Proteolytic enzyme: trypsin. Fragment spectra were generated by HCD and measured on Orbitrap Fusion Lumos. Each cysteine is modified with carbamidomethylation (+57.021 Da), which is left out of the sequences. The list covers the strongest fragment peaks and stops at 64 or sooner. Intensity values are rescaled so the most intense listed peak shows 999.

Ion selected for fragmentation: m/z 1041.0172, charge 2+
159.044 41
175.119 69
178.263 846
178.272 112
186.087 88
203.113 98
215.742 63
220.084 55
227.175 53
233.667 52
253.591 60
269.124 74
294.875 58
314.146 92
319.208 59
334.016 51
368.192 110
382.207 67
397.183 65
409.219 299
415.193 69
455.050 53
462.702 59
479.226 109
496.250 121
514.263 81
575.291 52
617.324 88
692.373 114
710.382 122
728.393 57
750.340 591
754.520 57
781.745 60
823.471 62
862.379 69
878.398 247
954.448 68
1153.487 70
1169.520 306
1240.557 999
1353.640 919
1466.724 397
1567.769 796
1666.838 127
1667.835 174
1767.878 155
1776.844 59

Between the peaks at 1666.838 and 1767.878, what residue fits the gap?
Delta = 101.040; match: threonine (T) (residue mass 101.048).

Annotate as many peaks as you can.
175.119 (y1 +R), 409.219 (y3 +YA), 750.340 (y6 +PED), 878.398 (y7 +Q), 1169.520 (y9 +QY), 1240.557 (y10 +A), 1353.640 (y11 +I), 1466.724 (y12 +I), 1567.769 (y13 +T), 1666.838 (y14 +V), 1767.878 (y15 +T), 186.087 (b3 +GAG), 314.146 (b4 +Q), 415.193 (b5 +T), 514.263 (b6 +V), 728.393 (b8 +TI), 397.183 (b5-H2O), 496.250 (b6-H2O), 710.382 (b8-H2O), 823.471 (b9-H2O), 227.175 (int(II)), 1667.835 (y14 isotope)

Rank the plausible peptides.
GAGQTVTIIAQYQPEDYAR [near certain, 99%]

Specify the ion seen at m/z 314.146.
You are looking at b4 at m/z 314.146, which corresponds to the first 4 residues (GAGQ), charge 1+.

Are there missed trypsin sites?
Zero.

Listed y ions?
y1, y3, y6, y7, y9, y10, y11, y12, y13, y14 and y15.